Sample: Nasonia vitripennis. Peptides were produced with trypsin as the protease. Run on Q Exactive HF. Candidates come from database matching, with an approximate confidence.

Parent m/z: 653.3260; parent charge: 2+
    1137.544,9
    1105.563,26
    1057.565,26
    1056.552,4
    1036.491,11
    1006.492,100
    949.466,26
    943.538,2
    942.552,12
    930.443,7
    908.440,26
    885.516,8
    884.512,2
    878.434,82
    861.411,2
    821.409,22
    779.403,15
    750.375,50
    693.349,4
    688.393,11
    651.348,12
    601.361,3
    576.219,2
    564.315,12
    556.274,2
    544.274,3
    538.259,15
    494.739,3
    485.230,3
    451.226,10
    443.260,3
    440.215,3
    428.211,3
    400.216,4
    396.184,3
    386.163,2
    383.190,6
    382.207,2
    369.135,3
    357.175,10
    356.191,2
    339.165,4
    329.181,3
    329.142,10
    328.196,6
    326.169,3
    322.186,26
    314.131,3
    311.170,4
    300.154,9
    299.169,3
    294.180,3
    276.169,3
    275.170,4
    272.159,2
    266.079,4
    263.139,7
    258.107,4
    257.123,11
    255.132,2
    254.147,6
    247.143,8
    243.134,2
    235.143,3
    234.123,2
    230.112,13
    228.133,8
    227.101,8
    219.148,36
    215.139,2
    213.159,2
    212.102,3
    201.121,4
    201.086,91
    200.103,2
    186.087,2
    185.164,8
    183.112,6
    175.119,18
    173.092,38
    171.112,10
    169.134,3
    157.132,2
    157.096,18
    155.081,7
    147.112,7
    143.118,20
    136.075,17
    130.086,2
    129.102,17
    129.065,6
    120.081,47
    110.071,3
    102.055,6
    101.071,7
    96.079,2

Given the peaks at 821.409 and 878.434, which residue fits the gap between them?
Measured gap 57.025 versus residue mass 57.021: a match to glycine (G).

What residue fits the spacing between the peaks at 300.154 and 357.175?
They sit 57.021 apart, and that matches glycine (G) (residue mass 57.021).

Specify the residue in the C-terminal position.
R = arginine.

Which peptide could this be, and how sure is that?
AEVGAGAGELEFR (secure)

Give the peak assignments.
| m/z | ion |
|---|---|
| 101.07 | internal GA-CO |
| 102.06 | immonium E |
| 120.08 | immonium F |
| 129.07 | internal GA |
| 129.10 | internal VG-CO |
| 157.10 | internal VG |
| 173.09 | a2 |
| 175.12 | y1 |
| 186.09 | internal GAG |
| 200.10 | internal AGA |
| 201.09 | b2 |
| 215.14 | internal EL-CO |
| 228.13 | internal VGA |
| 243.13 | internal EL |
| 257.12 | internal GAGA |
| 258.11 | internal AGE |
| 272.16 | a3 |
| 300.15 | b3 |
| 322.19 | y2 |
| 329.18 | a4 |
| 339.17 | b4-H2O |
| 357.18 | b4 |
| 400.22 | a5 |
| 428.21 | b5 |
| 451.23 | y3 |
| 485.23 | b6 |
| 494.74 | y10-H2O^2+ |
| 538.26 | b7-H2O |
| 544.27 | y11-H2O^2+ |
| 556.27 | b7 |
| 564.32 | y4 |
| 693.35 | y5 |
| 750.38 | y6 |
| 821.41 | y7 |
| 861.41 | y8-NH3 |
| 878.43 | y8 |
| 949.47 | y9 |
| 1006.49 | y10 |
| 1105.56 | y11 |
Likely also present: FVDGPVSGGVIGAK (2+), giving y1 147.11, b2 247.14, y3 275.17, y7 601.36, y8 688.39, y10 884.51